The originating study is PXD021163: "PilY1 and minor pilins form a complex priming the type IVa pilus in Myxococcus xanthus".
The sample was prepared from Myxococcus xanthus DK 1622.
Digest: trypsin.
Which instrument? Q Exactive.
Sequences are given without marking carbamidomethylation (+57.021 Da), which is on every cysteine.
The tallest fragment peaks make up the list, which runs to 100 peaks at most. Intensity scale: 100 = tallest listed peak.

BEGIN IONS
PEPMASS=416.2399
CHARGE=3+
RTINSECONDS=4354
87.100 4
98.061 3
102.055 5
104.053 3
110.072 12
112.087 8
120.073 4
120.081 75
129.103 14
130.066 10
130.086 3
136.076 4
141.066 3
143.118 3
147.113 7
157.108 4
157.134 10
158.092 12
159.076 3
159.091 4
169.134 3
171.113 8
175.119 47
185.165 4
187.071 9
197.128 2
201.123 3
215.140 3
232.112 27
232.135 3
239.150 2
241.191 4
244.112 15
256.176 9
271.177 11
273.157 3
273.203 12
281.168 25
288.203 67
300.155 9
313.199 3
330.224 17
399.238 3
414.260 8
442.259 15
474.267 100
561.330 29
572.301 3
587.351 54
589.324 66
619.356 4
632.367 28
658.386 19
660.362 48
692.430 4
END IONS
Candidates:
* RVWFALGELR - firm, 99%
PTMs: none
Calculated mass: 1245.6982 Da
Mass error: -0.3 ppm
Explained intensity: 76%
Cleavages seen: 7 of 9
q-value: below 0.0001
Observed mass: 1245.698 Da
Stretches of unproven order: R1-V2, G7-E8
Assigned peaks:
474.267  y4
120.081  b2-NH3²⁺
288.203  y2
589.324  b4
587.351  y5
660.362  b5
175.119  y1
561.330  a4
632.367  a5
658.386  y6
442.259  b3
158.092  y1-NH3
271.177  y2-NH3
187.071  GE internal
300.155  LGE internal
256.176  b2
112.087  R-NH3 immonium
414.260  a3
171.113  LG internal
102.055  E immonium
157.108  y1-H2O
159.091  W immonium
143.118  LG-CO internal
572.301  b4-NH3
159.076  GE-CO internal
399.238  y3-H2O
239.150  b2-NH3